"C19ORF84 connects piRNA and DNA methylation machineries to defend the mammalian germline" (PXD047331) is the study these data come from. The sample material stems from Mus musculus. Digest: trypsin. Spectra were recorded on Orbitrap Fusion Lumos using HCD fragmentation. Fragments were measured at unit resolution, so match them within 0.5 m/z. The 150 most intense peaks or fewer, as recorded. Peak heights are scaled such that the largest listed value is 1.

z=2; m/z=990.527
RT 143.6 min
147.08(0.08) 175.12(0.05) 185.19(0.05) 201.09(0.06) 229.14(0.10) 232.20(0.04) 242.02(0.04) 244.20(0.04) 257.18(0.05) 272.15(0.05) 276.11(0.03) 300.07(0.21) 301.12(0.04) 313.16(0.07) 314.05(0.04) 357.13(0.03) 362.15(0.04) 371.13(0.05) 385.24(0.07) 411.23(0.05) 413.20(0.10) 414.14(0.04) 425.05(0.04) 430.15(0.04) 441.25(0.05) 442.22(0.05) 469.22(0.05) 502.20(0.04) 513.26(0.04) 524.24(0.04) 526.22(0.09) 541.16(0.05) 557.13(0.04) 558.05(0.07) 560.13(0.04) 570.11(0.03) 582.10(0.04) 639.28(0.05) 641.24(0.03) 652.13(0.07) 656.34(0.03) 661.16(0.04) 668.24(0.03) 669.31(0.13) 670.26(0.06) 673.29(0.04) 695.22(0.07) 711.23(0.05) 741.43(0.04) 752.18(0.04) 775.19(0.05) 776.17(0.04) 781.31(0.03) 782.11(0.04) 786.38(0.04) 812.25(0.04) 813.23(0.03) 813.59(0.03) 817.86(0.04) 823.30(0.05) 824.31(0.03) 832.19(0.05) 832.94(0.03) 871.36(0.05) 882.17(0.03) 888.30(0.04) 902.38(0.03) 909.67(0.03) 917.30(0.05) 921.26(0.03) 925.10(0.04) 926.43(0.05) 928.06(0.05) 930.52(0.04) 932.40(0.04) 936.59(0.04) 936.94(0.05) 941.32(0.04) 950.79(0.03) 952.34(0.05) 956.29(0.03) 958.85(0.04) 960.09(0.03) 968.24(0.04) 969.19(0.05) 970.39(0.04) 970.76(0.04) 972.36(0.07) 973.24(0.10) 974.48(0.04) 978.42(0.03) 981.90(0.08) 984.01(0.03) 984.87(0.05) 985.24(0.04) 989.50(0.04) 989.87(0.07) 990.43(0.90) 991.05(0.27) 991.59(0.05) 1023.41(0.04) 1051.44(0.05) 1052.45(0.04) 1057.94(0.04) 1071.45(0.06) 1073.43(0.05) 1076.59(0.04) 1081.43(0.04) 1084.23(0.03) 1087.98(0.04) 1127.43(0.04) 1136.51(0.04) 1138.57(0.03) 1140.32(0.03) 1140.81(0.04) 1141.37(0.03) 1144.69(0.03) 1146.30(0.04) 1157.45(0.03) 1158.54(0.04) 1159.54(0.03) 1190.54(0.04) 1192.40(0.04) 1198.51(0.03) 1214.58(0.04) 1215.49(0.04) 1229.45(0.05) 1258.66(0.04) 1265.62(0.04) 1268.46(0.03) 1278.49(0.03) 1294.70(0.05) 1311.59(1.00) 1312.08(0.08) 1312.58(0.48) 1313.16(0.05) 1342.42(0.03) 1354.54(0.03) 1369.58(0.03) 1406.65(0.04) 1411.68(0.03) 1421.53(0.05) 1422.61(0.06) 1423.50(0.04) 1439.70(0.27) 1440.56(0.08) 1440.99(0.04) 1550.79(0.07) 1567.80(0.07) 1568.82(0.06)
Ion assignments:
ion	m/z
y11	1311.59
y12	1439.70
b3	300.07
b6	669.31
b2	229.14
b4	413.20
y4	526.22
y12 isotope	1440.56
a4	385.24
y13	1567.80
y13-NH3	1550.79
b6 isotope	670.26
a2	201.09
y13 isotope	1568.82
y5	639.28
y1	175.12
b5	541.16
a3	272.15
b5-NH3	524.24
a5	513.26
b4 isotope	414.14
y10	1214.58
y2	276.11
b10	1157.45
Potential peptides: {"VEALQQPYVEALLSYTR": "99%"}
Mods: none; Monoisotopic mass: 1979.0364 Da; Intensity explained: 29%; Backbone bonds with an ion: 11 of 16; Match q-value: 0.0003; From protein: Oxysterols receptor LXR-beta (Nr1h2, Q60644); Position in protein: 377-393; Organism: Mus musculus; Neutral mass: 1979.039 Da; Residues whose order the peaks leave open: V1-E2, Y8-E10, A11-L12, S14-Y15